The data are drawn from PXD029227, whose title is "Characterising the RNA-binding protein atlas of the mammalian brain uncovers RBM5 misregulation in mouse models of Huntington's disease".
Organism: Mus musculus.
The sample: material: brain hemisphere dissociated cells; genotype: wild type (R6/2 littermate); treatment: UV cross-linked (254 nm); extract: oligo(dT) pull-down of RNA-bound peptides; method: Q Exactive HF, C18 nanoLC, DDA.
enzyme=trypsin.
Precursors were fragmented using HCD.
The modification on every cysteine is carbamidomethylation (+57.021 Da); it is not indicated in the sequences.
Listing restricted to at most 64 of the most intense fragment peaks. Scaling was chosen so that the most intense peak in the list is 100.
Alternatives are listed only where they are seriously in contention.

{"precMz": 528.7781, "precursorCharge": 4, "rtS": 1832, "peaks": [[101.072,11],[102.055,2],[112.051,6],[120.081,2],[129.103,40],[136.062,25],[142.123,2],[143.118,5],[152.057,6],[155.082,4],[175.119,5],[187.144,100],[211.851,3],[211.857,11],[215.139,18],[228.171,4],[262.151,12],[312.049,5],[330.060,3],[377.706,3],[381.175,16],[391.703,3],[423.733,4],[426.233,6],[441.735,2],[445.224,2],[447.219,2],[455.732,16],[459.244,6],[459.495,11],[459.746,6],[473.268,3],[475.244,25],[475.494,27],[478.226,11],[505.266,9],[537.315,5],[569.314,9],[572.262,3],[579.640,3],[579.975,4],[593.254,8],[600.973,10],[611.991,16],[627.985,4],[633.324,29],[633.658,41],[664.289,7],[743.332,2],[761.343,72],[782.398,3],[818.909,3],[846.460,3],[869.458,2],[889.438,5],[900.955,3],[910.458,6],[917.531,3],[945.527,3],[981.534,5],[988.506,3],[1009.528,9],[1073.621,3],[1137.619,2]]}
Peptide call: TLPGM(+15.99)NRPIQVKPADSESR [very strong]
Elemental formula: C88H150N28O30S
Calculated mass: 2111.0793 Da
Precursor mass error: +1.9 ppm
Matched intensity: 62%
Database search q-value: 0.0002
Precursor neutral mass: 2111.083 Da
Stretches of unproven order: T1-L2, G4-Q10, S16-E17
Assignments: Q immonium (101.072) | E immonium (102.055) | int PG (155.082) | y1 (175.119) | a2 (187.144) | b2 (215.139) | int VK (228.171) | y2 (262.151) | y7++ (381.175) | y8++ (445.224) | y17++++ (475.244) | y17++++ 13C (475.494) | y4 (478.226) | int PGM(+15.99)NR (572.262) | y5 (593.254) | y16+++ (600.973) | y17+++ (633.324) | y17+++ 13C (633.658) | y6 (664.289) | y7-H2O (743.332) | y7 (761.343) | y8 (889.438) | y16++ (900.955) | y9 (988.506)